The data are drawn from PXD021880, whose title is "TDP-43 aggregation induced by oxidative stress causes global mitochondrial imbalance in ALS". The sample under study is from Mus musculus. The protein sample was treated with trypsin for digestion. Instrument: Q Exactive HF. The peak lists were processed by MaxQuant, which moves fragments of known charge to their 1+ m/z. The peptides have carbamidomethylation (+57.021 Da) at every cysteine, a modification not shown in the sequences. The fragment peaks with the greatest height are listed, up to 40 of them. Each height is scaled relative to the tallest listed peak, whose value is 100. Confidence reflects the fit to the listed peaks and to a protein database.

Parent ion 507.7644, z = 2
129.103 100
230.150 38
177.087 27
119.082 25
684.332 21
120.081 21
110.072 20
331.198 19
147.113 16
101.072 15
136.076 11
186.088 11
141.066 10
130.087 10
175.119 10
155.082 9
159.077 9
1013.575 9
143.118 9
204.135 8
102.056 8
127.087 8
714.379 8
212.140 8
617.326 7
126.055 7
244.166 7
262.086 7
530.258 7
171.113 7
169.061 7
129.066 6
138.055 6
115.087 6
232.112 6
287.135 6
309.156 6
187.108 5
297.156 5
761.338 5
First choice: TKTPGPGAQSA (prob. 0.75)
Measured neutral mass: 1013.514 Da
Fragment ions:
* 101.07 = imm(Q)
* 159.08 = y2-H2O
* 177.09 = y2
* 212.14 = b2-H2O
* 230.15 = b2
* 287.14 = y3-H2O
* 309.16 = int(PGPG)
* 331.20 = b3
* 530.26 = y6
* 684.33 = y8